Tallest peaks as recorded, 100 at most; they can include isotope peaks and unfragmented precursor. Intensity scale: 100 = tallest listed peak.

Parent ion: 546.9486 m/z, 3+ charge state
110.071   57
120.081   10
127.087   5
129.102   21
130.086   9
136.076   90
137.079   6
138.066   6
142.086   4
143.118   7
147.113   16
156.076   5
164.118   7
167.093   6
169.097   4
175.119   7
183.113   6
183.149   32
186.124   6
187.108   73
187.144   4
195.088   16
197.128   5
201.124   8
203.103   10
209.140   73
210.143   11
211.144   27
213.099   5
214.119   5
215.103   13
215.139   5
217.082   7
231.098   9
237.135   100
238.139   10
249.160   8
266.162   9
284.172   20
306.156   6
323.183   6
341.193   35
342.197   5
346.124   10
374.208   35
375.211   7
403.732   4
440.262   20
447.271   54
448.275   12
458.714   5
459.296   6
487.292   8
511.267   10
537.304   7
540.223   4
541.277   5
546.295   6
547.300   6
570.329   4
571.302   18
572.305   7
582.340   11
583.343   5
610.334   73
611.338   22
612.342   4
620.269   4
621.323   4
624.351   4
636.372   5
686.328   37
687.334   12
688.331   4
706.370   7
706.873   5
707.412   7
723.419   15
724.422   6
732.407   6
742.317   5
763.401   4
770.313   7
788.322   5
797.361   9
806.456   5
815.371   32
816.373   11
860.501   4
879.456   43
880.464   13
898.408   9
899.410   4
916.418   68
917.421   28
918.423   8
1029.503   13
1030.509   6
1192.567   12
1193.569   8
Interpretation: HVPIYITEDMVGHK
Probability correct: 0.99
PTMs: none | Elemental formula: C74H115N19O21S | Precursor error: +0.2 ppm | Bond coverage: 11 of 13 | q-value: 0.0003 | Stretches of unproven order: H1-V2, P3-I4
Interpreted peaks: imm(H) 110.071 | y1-H2O 129.102 | y1-NH3 130.086 | imm(Y) 136.076 | imm(Y) isotope 137.079 | y1 147.113 | internal GH-CO 167.093 | internal PI-CO 183.149 | internal IT-CO 187.144 | internal GH 195.088 | internal VP 197.128 | internal TE-CO 203.103 | a2 209.140 | a2 isotope 210.143 | internal PI 211.144 | internal IT 215.139 | internal TE 231.098 | b2 237.135 | b2 isotope 238.139 | y2-H2O 266.162 | y2 284.172 | y3-H2O 323.183 | y3 341.193 | y3 isotope 342.197 | internal TED 346.124 | internal PIY 374.208 | internal PIY isotope 375.211 | b7-H2O++ 403.732 | y4 440.262 | b4 447.271 | b4 isotope 448.275 | y8++ 458.714 | internal PIYI 487.292 | parent-NH3+++ 541.277 | y5 571.302 | y5 isotope 572.305 | a5 582.340 | a5 isotope 583.343 | b5 610.334 | b5 isotope 611.338 | b5 2nd isotope 612.342 | y6 686.328 | y6 isotope 687.334 | y6 2nd isotope 688.331 | b6 723.419 | b6 isotope 724.422 | y7-H2O 797.361 | b7-H2O 806.456 | y7 815.371 | y7 isotope 816.373 | y8-H2O 898.408 | y8-H2O isotope 899.410 | y8 916.418 | y8 isotope 917.421 | y8 2nd isotope 918.423 | y9 1029.503 | y9 isotope 1030.509 | y10 1192.567 | y10 isotope 1193.569

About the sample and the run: The peptides come from proteins digested with trypsin. The peptide ions were fragmented by HCD; the mass spectrometer was Orbitrap Exploris 480.